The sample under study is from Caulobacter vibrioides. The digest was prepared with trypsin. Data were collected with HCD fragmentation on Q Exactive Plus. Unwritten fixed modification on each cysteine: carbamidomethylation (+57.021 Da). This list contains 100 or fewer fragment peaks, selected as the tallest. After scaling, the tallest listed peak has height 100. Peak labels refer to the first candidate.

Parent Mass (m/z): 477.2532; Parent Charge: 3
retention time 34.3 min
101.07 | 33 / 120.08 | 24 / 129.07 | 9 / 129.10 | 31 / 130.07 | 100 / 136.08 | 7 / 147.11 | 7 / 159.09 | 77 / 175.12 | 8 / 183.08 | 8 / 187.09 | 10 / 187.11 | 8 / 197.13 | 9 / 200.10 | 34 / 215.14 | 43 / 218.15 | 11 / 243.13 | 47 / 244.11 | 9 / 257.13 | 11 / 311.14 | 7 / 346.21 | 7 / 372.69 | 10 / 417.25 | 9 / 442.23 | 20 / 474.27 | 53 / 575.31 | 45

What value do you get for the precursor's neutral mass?
Neutral mass = 3 × (m/z − 1.00728) = 1428.738 Da.

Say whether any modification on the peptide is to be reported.
None to report.

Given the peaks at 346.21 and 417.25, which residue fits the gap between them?
The spacing of 71.04 matches alanine (A), whose residue mass is 71.04.

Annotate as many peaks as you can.
147.11	y1
218.15	y2
346.21	y3
417.25	y4
474.27	y5
575.31	y6
243.13	b2
442.23	b4
129.10	y1-H2O
372.69	y7-NH3 2+
215.14	a2
129.07	int(GA)
200.10	int(AQ)
244.11	int(GW)
257.13	int(GAQ)
101.07	Imm-Q
159.09	Imm-W

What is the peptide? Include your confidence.
1. LEAQLGGWTGAQAK, 99%

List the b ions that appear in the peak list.
b2 and b4.

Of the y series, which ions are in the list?
y1, y2, y3, y4, y5 and y6.